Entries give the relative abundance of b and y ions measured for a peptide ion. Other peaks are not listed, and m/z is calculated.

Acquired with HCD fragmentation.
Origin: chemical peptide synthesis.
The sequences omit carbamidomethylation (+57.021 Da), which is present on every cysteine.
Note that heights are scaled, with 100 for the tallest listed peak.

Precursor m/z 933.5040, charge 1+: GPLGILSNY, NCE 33
155.081 15 b2
182.081 2 y1
268.166 41 b3
296.124 19 y2
325.187 60 b4
383.156 14 y3
438.271 100 b5
496.240 11 y4
551.355 34 b6
609.324 2 y5
638.387 11 b7
666.346 3 y6
752.430 4 b8
876.483 2 y8

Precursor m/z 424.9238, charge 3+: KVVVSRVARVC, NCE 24
179.048 3 y1
228.171 3 b2
424.232 3 y7^2
473.766 11 y8^2
523.300 95 y9^2
572.835 100 y10^2

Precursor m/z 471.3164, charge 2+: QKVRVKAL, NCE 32
132.102 35 y1
203.139 52 y2
257.161 2 b2
331.234 8 y3
356.229 4 b3
370.250 5 b6^2
405.769 54 b7^2
407.287 10 y7^2
430.302 5 y4
512.330 4 b4
586.404 24 y5
611.399 29 b5
685.472 100 y6
739.494 29 b6
810.531 12 b7
813.567 22 y7

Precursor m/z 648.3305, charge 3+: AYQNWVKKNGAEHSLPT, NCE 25
120.066 4 y1
217.118 100 y2
235.108 4 b2
330.202 3 y3
363.166 1 b3
477.209 2 b4
591.317 2 y11^2
630.828 4 b11^2
640.852 2 y12^2
663.289 3 b5
733.891 3 y13^2
762.357 2 b6
763.879 4 b13^2
790.913 6 y14^2
807.395 12 b14^2
854.942 23 y15^2
863.937 87 b15^2
912.463 2 b16^2

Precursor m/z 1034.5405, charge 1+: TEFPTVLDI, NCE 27
231.098 17 b2
247.129 6 y2
378.166 32 b3
475.219 10 b4
576.266 12 b5
657.382 100 y6
675.335 61 b6
788.419 34 b7
804.450 53 y7
903.446 15 b8

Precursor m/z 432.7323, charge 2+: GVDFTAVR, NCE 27
157.097 32 b2
175.119 6 y1
272.124 17 b3
274.187 3 y2
345.224 10 y3
446.272 32 y4
593.341 31 y5
690.346 7 b7
708.367 100 y6

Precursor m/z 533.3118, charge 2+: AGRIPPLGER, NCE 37
129.066 8 b2
175.119 100 y1
248.156 13 b5^2
285.167 39 b3
286.164 3 y5^2
296.682 5 b6^2
334.690 19 y6^2
353.224 7 b7^2
361.183 4 y3
398.251 12 b4
469.283 5 y8^2
474.267 2 y4
571.320 15 y5
668.373 82 y6
705.441 8 b7
762.462 9 b8
781.457 22 y7
891.505 16 b9